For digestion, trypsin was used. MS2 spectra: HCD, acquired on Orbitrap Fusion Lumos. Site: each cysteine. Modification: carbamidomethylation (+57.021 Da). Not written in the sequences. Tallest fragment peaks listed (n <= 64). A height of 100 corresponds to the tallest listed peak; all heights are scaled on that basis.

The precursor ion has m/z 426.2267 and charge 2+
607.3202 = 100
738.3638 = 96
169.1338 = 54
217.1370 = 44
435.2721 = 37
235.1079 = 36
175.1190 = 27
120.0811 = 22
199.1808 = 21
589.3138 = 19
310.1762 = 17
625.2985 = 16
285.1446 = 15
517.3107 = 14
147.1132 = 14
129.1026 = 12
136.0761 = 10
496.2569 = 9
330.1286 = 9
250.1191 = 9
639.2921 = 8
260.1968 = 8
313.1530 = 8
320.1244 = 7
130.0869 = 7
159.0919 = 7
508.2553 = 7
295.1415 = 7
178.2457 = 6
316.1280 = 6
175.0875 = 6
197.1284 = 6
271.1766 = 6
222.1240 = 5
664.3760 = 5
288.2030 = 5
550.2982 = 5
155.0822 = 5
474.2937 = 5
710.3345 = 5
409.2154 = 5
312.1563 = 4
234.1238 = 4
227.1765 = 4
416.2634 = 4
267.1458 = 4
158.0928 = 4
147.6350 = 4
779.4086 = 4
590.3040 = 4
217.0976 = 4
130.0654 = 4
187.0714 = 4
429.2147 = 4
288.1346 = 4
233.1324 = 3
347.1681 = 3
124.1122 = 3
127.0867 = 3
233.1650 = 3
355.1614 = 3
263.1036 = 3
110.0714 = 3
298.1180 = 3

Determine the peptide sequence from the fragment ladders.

In neutral form, the 2+ precursor at m/z 426.2267 has a mass of 850.439 Da.

Beginning at water plus a proton (19.018), read the y ions from the C-terminus:
y1 175.1190: +156.1012 = R
y2 288.2030: +113.0840 = L/I
y3 435.2721: +147.0691 = F
y4 550.2982: +115.0261 = D
y5 607.3202: +57.0220 = G
y6 738.3638: +131.0436 = M
Step from the last y ion to MH+: 113.08 = L/I

The spectrum matches IMGDFLR, whose calculated mass is 850.437 Da. The steps do not tell L from I, so the letters chosen there are not shown by the ladders.

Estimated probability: 99%
Peak annotations: 607.3202 [y5], 738.3638 [y6], 217.1370 [a2], 435.2721 [y3], 235.1079 [internal DF-28], 175.1190 [y1], 120.0811 [imm F], 589.3138 [y5-18], 320.1244 [internal GDF], 271.1766 [y2-17], 288.2030 [y2], 550.2982 [y4], 158.0928 [y1-17], 263.1036 [internal DF]